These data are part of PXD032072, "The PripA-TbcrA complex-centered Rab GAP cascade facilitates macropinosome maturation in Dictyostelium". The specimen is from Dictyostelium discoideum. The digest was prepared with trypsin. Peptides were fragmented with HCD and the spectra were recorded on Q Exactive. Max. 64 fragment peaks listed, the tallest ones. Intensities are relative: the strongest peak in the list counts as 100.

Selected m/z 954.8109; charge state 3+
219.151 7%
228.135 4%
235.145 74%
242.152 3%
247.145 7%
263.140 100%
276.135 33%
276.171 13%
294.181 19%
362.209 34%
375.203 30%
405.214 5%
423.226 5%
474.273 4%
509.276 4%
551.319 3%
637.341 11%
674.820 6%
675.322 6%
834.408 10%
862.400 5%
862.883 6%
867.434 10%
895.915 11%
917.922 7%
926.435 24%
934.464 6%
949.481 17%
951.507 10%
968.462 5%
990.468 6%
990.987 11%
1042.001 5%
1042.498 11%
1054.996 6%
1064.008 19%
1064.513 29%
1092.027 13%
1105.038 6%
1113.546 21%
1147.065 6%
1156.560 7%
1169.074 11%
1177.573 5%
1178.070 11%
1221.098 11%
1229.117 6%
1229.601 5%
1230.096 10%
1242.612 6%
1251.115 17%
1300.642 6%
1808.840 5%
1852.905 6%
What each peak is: 294.181 y2; 423.226 y3; 551.319 y4; 951.507 y8; 1300.642 y10; 926.435 y15^2+; 990.468 y16^2+; 1064.008 y17^2+; 1113.546 y18^2+; 1177.573 y19^2+; 1251.115 y20^2+; 834.408 y20^3+; 867.434 y21^3+; 263.140 b2; 362.209 b3; 509.276 b4; 637.341 b5; 674.820 b11^2+; 1156.560 b19^2+; 276.171 y2-H2O; 405.214 y3-H2O; 917.922 y15-NH3^2+; 1054.996 y17-H2O^2+; 1105.038 y18-NH3^2+; 1169.074 y19-NH3^2+; 1242.612 y20-NH3^2+; 235.145 a2; 219.151 VF-CO internal; 228.135 QV internal; 247.145 VF internal; 276.135 FQ internal; 375.203 VFQ internal; 474.273 VFQV internal; 675.322 b11^2+ isotope; 1064.513 y17^2+ isotope; 1178.070 y19^2+ isotope
Leading candidate: VYVFQVFKPSDLTYWTEGLKEFK plus a calcium ion in place of two protons (+37.947 Da), site not determined, 0.90
Source protein: PH domain-containing protein DDB_G0275795 (DDB_G0275795, Q1ZXL0)
Protein positions: 193-215
Protein's organism: Dictyostelium discoideum